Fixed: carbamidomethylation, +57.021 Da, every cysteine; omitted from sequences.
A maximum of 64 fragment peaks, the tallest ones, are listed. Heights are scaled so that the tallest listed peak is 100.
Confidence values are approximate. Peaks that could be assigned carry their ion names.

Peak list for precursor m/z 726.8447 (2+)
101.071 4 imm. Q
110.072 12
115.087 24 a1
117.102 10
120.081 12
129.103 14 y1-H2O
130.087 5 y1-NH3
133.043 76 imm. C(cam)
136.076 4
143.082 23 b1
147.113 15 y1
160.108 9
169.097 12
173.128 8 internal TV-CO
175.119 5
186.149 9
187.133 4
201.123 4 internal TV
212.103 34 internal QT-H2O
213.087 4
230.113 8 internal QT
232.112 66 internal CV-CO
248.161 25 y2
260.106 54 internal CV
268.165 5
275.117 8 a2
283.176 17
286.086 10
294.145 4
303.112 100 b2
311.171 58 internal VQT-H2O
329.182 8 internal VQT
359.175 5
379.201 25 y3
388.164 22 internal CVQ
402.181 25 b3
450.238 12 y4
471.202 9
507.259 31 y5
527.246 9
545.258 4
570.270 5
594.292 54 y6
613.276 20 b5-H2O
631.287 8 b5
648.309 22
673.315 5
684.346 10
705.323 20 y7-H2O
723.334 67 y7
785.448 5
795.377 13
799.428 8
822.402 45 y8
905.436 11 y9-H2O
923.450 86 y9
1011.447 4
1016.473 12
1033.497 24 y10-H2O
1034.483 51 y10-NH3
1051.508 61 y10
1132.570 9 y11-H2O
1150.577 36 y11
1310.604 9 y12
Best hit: (+43.01)-VCVQTVESGAMTK
Confidence: leaning

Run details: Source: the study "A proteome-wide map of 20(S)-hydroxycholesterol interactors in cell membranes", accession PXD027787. Organism of origin: Mus musculus. Experimental condition: strain: NIH3T3; material: cell lysate; extract: biotinylated 20(S)-hydroxycholesterol probe pulldown. The sample was digested using trypsin. Dissociation method: HCD.